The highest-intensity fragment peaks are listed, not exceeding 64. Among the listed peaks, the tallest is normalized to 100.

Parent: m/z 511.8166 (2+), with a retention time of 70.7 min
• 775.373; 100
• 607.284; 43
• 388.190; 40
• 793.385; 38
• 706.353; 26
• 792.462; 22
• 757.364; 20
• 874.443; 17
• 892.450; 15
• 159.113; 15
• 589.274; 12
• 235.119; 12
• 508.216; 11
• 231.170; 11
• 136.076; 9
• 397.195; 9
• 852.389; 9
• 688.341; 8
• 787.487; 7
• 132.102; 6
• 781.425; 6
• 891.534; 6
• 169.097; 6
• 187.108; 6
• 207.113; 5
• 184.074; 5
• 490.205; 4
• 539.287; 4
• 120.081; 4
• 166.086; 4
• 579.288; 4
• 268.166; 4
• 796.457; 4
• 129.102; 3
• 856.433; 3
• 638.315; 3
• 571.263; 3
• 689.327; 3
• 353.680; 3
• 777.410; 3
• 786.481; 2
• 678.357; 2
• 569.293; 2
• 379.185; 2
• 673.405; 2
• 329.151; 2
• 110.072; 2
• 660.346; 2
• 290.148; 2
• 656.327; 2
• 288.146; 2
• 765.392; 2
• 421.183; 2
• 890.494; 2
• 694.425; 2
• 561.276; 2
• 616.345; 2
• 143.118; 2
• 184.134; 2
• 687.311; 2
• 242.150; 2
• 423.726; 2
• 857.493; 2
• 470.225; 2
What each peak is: 132.102: y1 | 231.170: y2 | 792.462: b7 | 891.534: b8
Likeliest peptide: KPVQEPLVL
Confidence: 0.35
Close rivals: none in contention
Observed mass: 1021.619 Da
Likely interfering peptide: HPADSVVSVL [z=2] - 235.119: b2 | 421.183: b4 | 508.216: b5 | 607.284: b6 | 706.353: b7 | 793.385: b8 | 892.450: b9

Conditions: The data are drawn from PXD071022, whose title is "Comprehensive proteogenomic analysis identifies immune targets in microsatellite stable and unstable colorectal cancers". Sample organism: Homo sapiens. Recorded for this sample: material: primary tumor tissue (colon); clinical group: mucinous adenocarcinoma; extract: HLA class I peptides (W6/32 immunoprecipitation). There was no protease digestion in this experiment. What were the spectra measured on? Orbitrap Ascend.